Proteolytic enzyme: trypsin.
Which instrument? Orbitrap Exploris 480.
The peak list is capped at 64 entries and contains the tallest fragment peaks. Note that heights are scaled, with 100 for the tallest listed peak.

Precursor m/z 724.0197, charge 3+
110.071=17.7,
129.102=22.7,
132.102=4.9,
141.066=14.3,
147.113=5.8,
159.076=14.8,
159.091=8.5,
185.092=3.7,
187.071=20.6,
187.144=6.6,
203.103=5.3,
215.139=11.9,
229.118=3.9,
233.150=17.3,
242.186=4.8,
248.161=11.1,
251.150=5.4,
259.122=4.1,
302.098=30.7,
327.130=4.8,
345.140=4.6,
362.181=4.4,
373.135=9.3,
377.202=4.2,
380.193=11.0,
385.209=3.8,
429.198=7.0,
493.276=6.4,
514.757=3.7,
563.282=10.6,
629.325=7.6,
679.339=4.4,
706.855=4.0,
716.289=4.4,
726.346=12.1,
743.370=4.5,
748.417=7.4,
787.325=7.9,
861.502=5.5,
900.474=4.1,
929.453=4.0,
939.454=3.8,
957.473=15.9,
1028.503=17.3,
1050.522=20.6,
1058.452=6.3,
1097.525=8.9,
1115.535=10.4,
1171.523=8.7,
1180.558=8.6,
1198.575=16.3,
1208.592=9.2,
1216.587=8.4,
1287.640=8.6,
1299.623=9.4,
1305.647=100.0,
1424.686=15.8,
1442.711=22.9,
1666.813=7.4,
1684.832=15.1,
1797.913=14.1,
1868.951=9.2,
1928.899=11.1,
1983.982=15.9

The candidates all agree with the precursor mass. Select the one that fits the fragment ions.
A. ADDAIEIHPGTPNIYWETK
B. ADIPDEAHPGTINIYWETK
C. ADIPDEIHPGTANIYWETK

It's A: ADDAIEIHPGTPNIYWETK.

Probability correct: 99%
Ion assignments: 1305.647 y11 | 302.098 b3 | 1442.711 y12 | 129.102 y1-H2O | 187.071 b2 | 1050.522 y8 | 110.071 imm(H) | 1983.982 y17 | 1424.686 y12-H2O | 1684.832 y14 | 159.076 a2 | 1797.913 y15 | 726.346 y5 | 248.161 y2 | 380.193 EIH internal | 563.282 y4 | 373.135 b4 | 1868.951 y16 | 1208.592 y10 | 1287.640 y11-H2O | 159.091 imm(W) | 1666.813 y14-H2O | 429.198 DAIE internal | 493.276 IEIH internal | 147.113 y1 | 251.150 IH internal | 345.140 a4 | 362.181 EIH-H2O internal | 377.202 y3